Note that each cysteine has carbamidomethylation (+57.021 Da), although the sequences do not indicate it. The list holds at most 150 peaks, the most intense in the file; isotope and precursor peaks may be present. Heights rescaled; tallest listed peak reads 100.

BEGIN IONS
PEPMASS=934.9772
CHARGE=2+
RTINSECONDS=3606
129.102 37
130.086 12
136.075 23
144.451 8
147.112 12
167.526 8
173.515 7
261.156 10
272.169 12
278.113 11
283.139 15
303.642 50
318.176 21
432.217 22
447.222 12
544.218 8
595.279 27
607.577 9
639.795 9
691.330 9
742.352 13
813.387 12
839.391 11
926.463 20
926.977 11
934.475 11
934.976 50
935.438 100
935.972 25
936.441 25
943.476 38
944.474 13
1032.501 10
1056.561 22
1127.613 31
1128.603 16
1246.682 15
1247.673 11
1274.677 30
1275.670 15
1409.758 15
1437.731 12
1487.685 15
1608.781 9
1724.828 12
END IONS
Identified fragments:
147.112  y(1)+
261.156  y(2)+
318.176  y(3)+
432.217  y(4)+
595.279  y(5)+
742.352  y(6)+
813.387  y(7)+
926.463  y(8)+
943.476  b(8)+
1056.561  b(9)+
1127.613  b(10)+
1274.677  b(11)+
1437.731  b(12)+
1608.781  b(14)+
129.102  y(1)-H2O+
130.086  y(1)-NH3+
934.976  prec++
278.113  int YN
136.075  imm. Y
944.474  b(8)+ isotope
1275.670  b(11)+ isotope
Best match: RLITNSEEIAFYNGNK - high, 99%
Mods: none
Theoretical neutral mass: 1867.9428 Da
Precursor mass error: -1.6 ppm
Source protein: ATP-binding cassette sub-family D member 3 (ABCD3, P28288)
Residues: 271-286
Termini: one end was not made by the enzyme

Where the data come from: Species listed for the study: Caenorhabditis elegans and Homo sapiens. Digest: trypsin. Instrument used: Q Exactive HF. Fragmentation used: HCD.